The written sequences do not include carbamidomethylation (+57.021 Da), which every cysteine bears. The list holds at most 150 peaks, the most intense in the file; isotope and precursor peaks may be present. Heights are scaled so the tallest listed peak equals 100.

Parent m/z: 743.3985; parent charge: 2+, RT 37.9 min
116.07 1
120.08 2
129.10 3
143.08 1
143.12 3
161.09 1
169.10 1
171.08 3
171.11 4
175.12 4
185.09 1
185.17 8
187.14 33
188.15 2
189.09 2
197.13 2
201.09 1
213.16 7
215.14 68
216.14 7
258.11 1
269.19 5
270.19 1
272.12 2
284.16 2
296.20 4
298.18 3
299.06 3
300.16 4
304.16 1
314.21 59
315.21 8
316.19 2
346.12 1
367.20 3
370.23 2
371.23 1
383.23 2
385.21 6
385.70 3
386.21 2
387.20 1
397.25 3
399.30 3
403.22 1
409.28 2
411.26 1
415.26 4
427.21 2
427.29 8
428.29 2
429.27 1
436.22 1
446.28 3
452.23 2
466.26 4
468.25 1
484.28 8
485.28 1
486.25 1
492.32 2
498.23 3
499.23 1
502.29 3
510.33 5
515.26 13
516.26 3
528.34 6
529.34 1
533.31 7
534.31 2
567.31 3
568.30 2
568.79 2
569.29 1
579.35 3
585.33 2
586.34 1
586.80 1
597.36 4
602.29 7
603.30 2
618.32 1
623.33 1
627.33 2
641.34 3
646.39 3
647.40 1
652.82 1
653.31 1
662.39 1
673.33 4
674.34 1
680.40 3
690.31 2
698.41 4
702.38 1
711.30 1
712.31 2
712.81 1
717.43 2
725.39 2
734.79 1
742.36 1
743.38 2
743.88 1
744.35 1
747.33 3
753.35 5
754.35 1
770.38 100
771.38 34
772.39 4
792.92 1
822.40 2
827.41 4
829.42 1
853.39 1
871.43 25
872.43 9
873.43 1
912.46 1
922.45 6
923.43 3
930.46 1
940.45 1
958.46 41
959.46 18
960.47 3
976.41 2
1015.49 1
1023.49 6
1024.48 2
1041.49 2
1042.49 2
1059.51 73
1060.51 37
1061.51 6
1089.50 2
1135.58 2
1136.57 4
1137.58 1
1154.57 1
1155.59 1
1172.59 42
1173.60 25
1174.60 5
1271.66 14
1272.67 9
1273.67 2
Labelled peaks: {"161.09": "TS-CO internal", "169.10": "PA internal", "171.08": "TS-H2O internal", "185.09": "SP internal", "185.17": "LV-CO internal", "187.14": "a2", "188.15": "a2 M+1", "189.09": "TS internal", "197.13": "b2-H2O", "213.16": "LV internal", "215.14": "b2", "216.14": "b2 M+1", "296.20": "b3-H2O", "304.16": "y2", "314.21": "b3", "315.21": "b3 M+1", "385.70": "y7++", "399.30": "a4", "403.22": "ITST internal", "409.28": "b4-H2O", "427.21": "y8-H2O++", "427.29": "b4", "428.29": "b4 M+1", "436.22": "y8++", "498.23": "y4-NH3", "499.23": "y4-NH3 M+1", "510.33": "b5-H2O", "515.26": "y4", "516.26": "y4 M+1", "528.34": "b5", "529.34": "b5 M+1", "586.80": "y11++", "597.36": "b6-H2O", "602.29": "y5", "603.30": "y5 M+1", "623.33": "PASPNR internal", "627.33": "y12-H2O++", "673.33": "y6", "674.34": "y6 M+1", "698.41": "b7-H2O", "753.35": "y7-NH3", "754.35": "y7-NH3 M+1", "770.38": "y7", "771.38": "y7 M+1", "772.39": "y7 M+2", "871.43": "y8", "872.43": "y8 M+1", "873.43": "y8 M+2", "940.45": "y9-H2O", "958.46": "y9", "959.46": "y9 M+1", "960.47": "y9 M+2", "1041.49": "y10-H2O", "1059.51": "y10", "1060.51": "y10 M+1", "1061.51": "y10 M+2", "1154.57": "y11-H2O", "1172.59": "y11", "1173.60": "y11 M+1", "1174.60": "y11 M+2", "1271.66": "y12", "1272.67": "y12 M+1", "1273.67": "y12 M+2"}
Putative IDs:
* TLVITSTPASPNRE (prob. 0.99)
Modified residues: none
Calculated mass: 1484.7835 Da
Mass error: -0.7 ppm
Intensity explained: 80%
From protein: Guanine nucleotide exchange factor for Rab-3A (RAB3IL1, Q8TBN0)
Residues: 159-172
Protein's organism: Homo sapiens
Order not shown by the fragments: T1-L2, P11-N12, R13-E14

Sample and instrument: Species of origin: Homo sapiens. The fragments were produced by HCD.